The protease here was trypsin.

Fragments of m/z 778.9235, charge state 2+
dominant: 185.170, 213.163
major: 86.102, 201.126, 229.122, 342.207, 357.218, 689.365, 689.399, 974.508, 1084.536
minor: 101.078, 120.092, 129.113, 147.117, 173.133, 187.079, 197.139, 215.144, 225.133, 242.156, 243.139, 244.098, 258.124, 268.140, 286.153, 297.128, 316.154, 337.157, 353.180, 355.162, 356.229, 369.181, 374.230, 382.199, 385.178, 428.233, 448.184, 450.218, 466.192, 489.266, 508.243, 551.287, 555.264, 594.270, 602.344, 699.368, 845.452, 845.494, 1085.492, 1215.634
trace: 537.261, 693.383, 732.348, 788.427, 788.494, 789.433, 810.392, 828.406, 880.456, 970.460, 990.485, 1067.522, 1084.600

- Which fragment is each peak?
  147.117 y1, 374.230 y3, 489.266 y4, 602.344 y5, 689.399 y6, 788.427 y7, 845.452 y8, 974.508 y9, 1215.634 y11, 213.163 b2, 342.207 b3, 356.229 y3-H2O, 357.218 y3-NH3, 1084.536 y10-H2O, 185.170 a2, 789.433 y7 iso1

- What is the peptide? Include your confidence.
  LVELQEGVSLDQVK [99%]

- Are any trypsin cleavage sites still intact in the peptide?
  No missed cleavages.